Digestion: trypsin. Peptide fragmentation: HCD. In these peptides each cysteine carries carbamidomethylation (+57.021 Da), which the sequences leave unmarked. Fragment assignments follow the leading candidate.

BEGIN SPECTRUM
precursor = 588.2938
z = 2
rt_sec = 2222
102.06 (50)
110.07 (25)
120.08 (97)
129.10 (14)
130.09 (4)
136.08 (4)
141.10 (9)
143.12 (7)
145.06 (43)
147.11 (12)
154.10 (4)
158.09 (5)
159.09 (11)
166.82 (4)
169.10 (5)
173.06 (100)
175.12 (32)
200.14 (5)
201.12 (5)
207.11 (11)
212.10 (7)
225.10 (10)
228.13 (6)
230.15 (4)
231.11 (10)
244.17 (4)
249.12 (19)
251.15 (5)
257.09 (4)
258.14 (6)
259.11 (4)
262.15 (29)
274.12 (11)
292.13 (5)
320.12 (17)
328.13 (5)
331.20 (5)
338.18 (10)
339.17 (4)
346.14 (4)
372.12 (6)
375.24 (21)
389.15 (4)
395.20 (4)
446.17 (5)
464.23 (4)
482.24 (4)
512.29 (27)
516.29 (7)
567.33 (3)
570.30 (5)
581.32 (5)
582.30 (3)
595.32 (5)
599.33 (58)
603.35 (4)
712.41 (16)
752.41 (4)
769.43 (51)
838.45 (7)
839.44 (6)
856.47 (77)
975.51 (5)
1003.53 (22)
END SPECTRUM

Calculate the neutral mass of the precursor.
Computed: 1174.573 Da. Method: (m/z − 1.00728) × 2.

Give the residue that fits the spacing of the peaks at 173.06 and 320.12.
Measured gap 147.06 versus residue mass 147.07: a match to phenylalanine (F).

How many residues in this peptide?
It contains 10 residues.

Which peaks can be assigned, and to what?
y1 +R 175.12 | y2 +S 262.15 | y3 +L 375.24 | y4 +H 512.29 | y5 +S 599.33 | y6 +L 712.41 | y7 +G 769.43 | y8 +S 856.47 | y9 +F 1003.53 | b1 +(+43.01)-E 173.06 | b2 +F 320.12 | y1-NH3 158.09 | y5-H2O 581.32 | y5-NH3 582.30 | y7-NH3 752.41 | y8-H2O 838.45 | y8-NH3 839.44 | b3-H2O 389.15 | b4-H2O 446.17 | a1 145.06 | a2 292.13 | int. LS 201.12 | int. SH 225.10 | int. HL 251.15 | int. SGL 258.14 | int. LSH 338.18 | int. GLSH 395.20 | Imm-E 102.06 | Imm-H 110.07 | Imm-F 120.08

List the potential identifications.
(+43.01)-EFSGLSHLSR
Estimated confidence: firm

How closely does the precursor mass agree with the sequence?
The computed m/z is 588.2938; the error is therefore 0.0 ppm.

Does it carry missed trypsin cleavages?
No missed sites.